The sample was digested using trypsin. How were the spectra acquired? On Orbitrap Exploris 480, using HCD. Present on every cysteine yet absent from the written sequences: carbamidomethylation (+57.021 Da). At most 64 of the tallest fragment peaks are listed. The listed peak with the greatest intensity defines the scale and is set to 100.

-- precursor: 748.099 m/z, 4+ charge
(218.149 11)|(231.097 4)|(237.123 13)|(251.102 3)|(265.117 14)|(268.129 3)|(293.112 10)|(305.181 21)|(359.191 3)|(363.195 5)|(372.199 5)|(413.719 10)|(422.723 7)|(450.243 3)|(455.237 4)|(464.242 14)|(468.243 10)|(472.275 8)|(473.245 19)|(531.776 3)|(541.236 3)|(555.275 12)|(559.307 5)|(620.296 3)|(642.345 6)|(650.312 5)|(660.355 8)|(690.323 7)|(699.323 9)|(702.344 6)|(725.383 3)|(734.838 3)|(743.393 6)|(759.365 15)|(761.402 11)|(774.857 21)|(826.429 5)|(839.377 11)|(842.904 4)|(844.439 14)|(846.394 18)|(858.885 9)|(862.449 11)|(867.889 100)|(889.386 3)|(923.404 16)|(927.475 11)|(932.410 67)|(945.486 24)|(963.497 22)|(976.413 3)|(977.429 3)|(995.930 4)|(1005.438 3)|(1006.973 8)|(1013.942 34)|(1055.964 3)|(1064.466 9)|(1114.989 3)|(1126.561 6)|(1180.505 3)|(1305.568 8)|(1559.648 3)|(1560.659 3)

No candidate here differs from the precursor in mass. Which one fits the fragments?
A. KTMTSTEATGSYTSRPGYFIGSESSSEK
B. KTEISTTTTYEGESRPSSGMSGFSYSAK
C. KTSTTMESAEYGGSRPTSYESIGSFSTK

The answer is B, KTEISTTTTYEGESRPSSGMSGFSYSAK. Matched b and y ions by option: 2 for A, 26 for B and 4 for C.

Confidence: confident, 99%
Fragment annotation: [(218.149, "y2"), (305.181, "y3"), (468.243, "y4"), (555.275, "y5"), (702.344, "y6"), (759.365, "y7"), (846.394, "y8"), (977.429, "y9"), (1305.568, "y13"), (774.857, "y15++"), (839.377, "y16++"), (867.889, "y17++"), (932.410, "y18++"), (1013.942, "y19++"), (1064.466, "y20++"), (1114.989, "y21++"), (359.191, "b3"), (472.275, "b4"), (559.307, "b5"), (660.355, "b6"), (761.402, "b7"), (862.449, "b8"), (963.497, "b9"), (1126.561, "b10"), (842.904, "b15++"), (1006.973, "b19++"), (858.885, "y17-H2O++"), (923.404, "y18-H2O++"), (642.345, "b6-H2O"), (743.393, "b7-H2O"), (372.199, "b7-H2O++"), (844.439, "b8-H2O"), (422.723, "b8-H2O++"), (945.486, "b9-H2O"), (473.245, "b9-H2O++"), (231.097, "internal TE"), (237.123, "internal TY-CO"), (251.102, "internal SY"), (265.117, "internal TY"), (293.112, "internal YE")]